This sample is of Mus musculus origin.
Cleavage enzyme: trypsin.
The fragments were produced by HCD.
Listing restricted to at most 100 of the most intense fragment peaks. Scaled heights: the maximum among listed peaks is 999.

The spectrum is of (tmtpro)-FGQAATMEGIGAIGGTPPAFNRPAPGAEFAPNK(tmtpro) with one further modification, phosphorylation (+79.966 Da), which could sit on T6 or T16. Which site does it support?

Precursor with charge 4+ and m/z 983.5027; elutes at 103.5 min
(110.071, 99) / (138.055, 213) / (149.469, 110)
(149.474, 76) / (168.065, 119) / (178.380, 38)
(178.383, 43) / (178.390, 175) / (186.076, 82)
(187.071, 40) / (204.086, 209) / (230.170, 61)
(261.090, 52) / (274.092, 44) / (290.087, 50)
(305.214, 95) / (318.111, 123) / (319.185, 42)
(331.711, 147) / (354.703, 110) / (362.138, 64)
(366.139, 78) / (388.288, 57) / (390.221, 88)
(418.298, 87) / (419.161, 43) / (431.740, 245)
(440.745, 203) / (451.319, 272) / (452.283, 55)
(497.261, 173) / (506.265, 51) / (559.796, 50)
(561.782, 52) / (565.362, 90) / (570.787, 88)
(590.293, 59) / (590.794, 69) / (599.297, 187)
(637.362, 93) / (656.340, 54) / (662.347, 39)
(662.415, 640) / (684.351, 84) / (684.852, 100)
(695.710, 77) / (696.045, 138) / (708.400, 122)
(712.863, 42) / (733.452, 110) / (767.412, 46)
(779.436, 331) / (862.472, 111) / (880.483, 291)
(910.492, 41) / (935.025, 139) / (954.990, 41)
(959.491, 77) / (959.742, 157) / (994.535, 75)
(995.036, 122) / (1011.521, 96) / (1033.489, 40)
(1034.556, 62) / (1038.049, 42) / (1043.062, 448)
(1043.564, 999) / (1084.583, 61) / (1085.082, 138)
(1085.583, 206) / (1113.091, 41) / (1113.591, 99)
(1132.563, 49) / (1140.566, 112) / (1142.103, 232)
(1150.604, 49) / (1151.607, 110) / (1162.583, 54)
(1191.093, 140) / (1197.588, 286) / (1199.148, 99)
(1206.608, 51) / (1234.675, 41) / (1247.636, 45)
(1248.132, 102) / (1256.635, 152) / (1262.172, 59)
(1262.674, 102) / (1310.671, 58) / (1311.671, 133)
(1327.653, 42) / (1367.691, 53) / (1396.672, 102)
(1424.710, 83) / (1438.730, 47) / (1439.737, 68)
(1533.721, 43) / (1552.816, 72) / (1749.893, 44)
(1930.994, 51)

Answer: T16 ((tmtpro)-FGQAATMEGIGAIGGT(ph)PPAFNRPAPGAEFAPNK(tmtpro)). b6 at 880.483, b8 at 1140.566 and b9 at 1197.588 can be matched with the modification on T16, but not with it on T6.

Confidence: 95%
Ion assignments:
305.21 → cleaved tag
318.11 → int(MEG)
331.71 → y3++
362.14 → int(TME)
419.16 → int(TMEG)
451.32 → y1
452.28 → b1
565.36 → y2
637.36 → b3
662.42 → y3
695.71 → y17+++
696.05 → y17+++ iso1
708.40 → b4
733.45 → y4
779.44 → b5
862.47 → b6-H2O
880.48 → b6
910.49 → y14++
994.54 → y16++
995.04 → y16++ iso1
1011.52 → b7
1034.56 → y17-NH3++
1043.06 → y17++
1043.56 → y17++ iso1
1084.58 → y18-H3PO4++
1085.08 → y18-H3PO4++ iso1
1085.58 → y18-H3PO4++ iso2
1113.09 → y19-H3PO4++
1113.59 → y19-H3PO4++ iso1
1140.57 → b8
1197.59 → b9
1234.68 → y9
1262.17 → y23-H3PO4++
1262.67 → y23-H3PO4++ iso1
1310.67 → b10
1367.69 → b11
1438.73 → b12
1439.74 → b12 iso1